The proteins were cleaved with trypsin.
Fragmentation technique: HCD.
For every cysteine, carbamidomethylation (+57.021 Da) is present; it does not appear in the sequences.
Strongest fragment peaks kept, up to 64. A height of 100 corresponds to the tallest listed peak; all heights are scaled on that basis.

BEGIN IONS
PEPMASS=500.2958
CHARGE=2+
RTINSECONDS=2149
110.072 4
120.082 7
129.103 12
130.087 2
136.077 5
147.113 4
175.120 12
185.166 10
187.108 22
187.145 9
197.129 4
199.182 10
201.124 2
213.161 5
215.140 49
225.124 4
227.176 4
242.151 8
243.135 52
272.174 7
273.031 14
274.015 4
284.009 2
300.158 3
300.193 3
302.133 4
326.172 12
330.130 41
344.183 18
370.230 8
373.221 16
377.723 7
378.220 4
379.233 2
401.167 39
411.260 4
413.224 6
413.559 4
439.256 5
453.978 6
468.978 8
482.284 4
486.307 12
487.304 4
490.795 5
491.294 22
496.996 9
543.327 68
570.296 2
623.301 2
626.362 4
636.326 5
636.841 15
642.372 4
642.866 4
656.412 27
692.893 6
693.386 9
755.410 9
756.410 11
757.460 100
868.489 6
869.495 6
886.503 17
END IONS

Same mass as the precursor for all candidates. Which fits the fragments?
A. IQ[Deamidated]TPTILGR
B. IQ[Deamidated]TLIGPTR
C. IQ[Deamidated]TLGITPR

Candidate C. How many b and y ions match? 7 for A, 9 for B and 11 for C.

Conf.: secure
Assignments:
* 757.460 = y7
* 543.327 = y5
* 243.135 = b2
* 215.140 = a2
* 656.412 = y6
* 491.294 = prec-H2O(2+)
* 344.183 = b3
* 886.503 = y8
* 373.221 = y3
* 326.172 = b3-H2O
* 486.307 = y4
* 175.120 = y1
* 370.230 = y7-H2O(2+)
* 272.174 = y2
* 869.495 = y8-H2O isotope
* 868.489 = y8-H2O
* 439.256 = b4-H2O
* 225.124 = b2-H2O
* 379.233 = y7(2+)